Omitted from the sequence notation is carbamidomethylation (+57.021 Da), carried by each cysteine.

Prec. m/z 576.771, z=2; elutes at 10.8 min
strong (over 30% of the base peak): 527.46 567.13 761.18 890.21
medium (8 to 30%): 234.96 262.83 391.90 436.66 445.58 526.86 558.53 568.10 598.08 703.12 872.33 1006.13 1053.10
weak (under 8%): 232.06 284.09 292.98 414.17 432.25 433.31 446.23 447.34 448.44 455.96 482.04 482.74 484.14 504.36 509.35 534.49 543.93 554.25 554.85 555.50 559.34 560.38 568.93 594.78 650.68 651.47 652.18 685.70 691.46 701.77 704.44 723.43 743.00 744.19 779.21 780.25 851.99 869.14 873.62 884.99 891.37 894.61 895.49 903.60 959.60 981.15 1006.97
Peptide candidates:
1. VYEYANEHK (prob. 0.99)
Mods: none | Monoisotopic mass: 1151.5247 Da | Bonds covered: 6 of 8 | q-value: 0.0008 | Order not shown by the fragments: A5-E7
Fragment ions: y(2)+ +HK (284.09), y(5)+ +ANE (598.08), y(6)+ +Y (761.18), y(7)+ +E (890.21), y(7)++ (445.58), y(8)+ +Y (1053.10), b(2)+ +VY (262.83), b(3)+ +E (391.90), b(7)+ (869.14), b(8)+ +H (1006.13), y(7)-H2O++ (436.66), a(2)+ (234.96), y(8)++ or y(4)+ (527.46), y(7)+ iso1 (891.37), b(8)+ iso1 (1006.97)

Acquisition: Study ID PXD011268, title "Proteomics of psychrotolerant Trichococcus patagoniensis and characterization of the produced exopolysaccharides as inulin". The origin of the sample is Trichococcus patagoniensis. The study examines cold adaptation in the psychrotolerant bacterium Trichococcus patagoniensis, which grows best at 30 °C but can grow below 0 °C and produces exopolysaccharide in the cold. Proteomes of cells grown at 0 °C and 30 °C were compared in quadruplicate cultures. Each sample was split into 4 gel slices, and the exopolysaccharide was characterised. Experimental condition: strain: DSM 18806T; material: cells; treatment: growth at 0 °C; extract: French press lysate, in-gel tryptic digest; fraction: gel slice a. Proteolysis was carried out with trypsin. MS instrument: LTQ Orbitrap | fragmentation: CID. MS2 resolution: low (0.5 m/z tolerance).